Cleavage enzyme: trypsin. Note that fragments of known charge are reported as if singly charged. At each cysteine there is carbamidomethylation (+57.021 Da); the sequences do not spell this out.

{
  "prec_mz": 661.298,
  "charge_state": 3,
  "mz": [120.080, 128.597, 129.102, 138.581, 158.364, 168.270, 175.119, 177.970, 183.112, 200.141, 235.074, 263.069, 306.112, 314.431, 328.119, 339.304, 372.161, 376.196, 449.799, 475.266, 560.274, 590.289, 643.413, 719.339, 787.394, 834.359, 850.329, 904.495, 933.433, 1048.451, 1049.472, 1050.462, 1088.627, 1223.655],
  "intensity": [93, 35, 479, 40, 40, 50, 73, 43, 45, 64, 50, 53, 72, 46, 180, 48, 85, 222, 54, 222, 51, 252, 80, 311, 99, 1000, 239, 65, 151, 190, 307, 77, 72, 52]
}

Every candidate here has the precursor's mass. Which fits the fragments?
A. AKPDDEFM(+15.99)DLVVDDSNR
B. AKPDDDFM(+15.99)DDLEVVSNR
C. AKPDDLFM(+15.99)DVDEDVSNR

AKPDDLFM(+15.99)DVDEDVSNR, listed as C. Count of matched b and y ions: 3 for A, 4 for B and 11 for C.

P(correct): 0.99
Peak assignments:
175.119,y1
376.196,y3
475.266,y4
590.289,y5
719.339,y6
834.359,y7
933.433,y8
1048.451,y9
200.141,b2
787.394,b7
1049.472,b9
183.112,b2-NH3
235.074,M(+15.99)D-CO internal
263.069,M(+15.99)D internal
328.119,PDD internal
120.080,imm F